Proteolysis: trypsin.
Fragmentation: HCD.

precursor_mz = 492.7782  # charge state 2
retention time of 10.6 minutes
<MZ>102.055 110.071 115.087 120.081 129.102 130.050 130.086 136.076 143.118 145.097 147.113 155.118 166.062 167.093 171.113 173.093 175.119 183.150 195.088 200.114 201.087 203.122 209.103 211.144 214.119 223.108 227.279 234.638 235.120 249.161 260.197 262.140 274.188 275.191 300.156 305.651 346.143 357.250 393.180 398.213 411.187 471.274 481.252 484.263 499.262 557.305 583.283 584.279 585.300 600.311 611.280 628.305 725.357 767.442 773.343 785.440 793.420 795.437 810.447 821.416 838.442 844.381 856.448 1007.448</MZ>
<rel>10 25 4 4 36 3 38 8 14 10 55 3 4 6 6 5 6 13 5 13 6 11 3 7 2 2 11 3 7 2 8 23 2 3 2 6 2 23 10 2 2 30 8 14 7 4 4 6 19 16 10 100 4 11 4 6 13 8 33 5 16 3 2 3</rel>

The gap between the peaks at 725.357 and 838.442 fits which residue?
The peaks are 113.085 apart, matching leucine or isoleucine (L/I) with residue mass 113.084.

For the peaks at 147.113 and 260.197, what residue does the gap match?
Subtraction gives 113.084, which matches the residue mass of leucine or isoleucine (L/I) (113.084).

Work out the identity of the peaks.
102.055: immonium E; 129.102: y1-H2O; 130.086: y1-NH3; 147.113: y1; 183.150: int PL-CO; 200.114: b1; 211.144: int PL; 260.197: y2; 300.156: int PTT; 305.651: b5-H2O 2+; 357.250: y3; 398.213: b3; 481.252: b4-H2O; 484.263: parent-NH3 2+; 499.262: b4; 600.311: a5; 611.280: b5-NH3; 628.305: b5; 725.357: b6; 785.440: y7; 810.447: a7; 821.416: b7-NH3; 838.442: b7

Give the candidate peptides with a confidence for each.
1. [Carbamyl]-RPTTEPLK - 85%

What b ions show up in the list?
b1, b3, b4, b5, b6 and b7.